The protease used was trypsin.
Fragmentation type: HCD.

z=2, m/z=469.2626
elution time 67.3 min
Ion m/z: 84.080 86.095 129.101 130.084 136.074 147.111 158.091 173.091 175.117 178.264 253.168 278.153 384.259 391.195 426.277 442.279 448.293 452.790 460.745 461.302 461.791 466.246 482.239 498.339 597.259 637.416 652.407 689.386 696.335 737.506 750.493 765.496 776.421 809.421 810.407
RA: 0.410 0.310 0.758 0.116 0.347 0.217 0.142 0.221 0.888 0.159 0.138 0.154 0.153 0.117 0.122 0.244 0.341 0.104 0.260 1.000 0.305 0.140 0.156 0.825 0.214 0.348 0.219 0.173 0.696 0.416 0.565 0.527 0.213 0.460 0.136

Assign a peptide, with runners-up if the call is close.
KIVDGFMK
Match confidence: 0.99
Not ruled out: none found

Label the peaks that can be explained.
K-NH3 immonium (84.08) | L/I immonium (86.10) | y1-H2O (129.10) | y1-NH3 (130.08) | y1 (147.11) | y2 (278.15) | parent-NH3 2+ (460.75) | y4 (482.24) | y5 (597.26) | y6 (696.34) | y7 (809.42)

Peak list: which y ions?
y1, y2, y4, y5, y6 and y7.

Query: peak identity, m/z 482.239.
At m/z 482.239: y4, corresponding to the last 4 residues (GFMK), charge 1+.

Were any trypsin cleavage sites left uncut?
n = 1; after K1.